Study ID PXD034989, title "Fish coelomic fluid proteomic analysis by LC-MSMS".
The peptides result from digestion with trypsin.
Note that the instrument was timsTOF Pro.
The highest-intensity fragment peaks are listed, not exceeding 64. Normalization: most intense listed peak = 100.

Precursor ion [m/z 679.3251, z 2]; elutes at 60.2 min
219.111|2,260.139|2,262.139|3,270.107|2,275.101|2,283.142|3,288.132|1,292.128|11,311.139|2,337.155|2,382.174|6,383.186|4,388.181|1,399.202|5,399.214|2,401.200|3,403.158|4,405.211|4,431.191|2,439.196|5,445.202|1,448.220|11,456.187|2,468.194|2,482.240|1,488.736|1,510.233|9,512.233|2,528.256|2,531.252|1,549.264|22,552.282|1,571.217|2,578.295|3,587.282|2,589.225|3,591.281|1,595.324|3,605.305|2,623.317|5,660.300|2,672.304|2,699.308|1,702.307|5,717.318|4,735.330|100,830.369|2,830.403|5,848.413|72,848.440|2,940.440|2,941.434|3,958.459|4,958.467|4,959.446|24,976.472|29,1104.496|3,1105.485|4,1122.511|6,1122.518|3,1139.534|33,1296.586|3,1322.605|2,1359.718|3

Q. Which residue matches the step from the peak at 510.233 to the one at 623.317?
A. The gap is 113.084, which matches leucine or isoleucine (L/I), residue mass 113.084.

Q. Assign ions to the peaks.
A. y2 +DK = 262.139, y3 +W = 448.220, y4 +T = 549.264, y6 +GE = 735.330, y7 +I = 848.413, y8 +Q = 976.472, y8++ = 488.736, y9 +Y = 1139.534, b2 +AF = 219.111, b3 +Y = 382.174, b4 +Q = 510.233, b5 +I = 623.317, y3-NH3 = 431.191, y4-H2O = 531.252, y5-H2O = 660.300, y6-H2O = 717.318, y7-H2O = 830.403, y8-H2O = 958.459, y8-NH3 = 959.446, y9-NH3 = 1122.511, b5-H2O = 605.305, a4 = 482.240, a5 = 595.324, int. TW-CO = 260.139, int. FY-CO = 283.142, int. TW = 288.132, int. YQ = 292.128, int. FY = 311.139, int. IGET = 401.200, int. TWD = 403.158, int. YQI = 405.211, int. FYQ = 439.196, int. FYQI = 552.282

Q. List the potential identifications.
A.
1. AFYQIGETWDK	secure

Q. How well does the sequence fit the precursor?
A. The computed m/z is 679.3248; the error is therefore +0.5 ppm.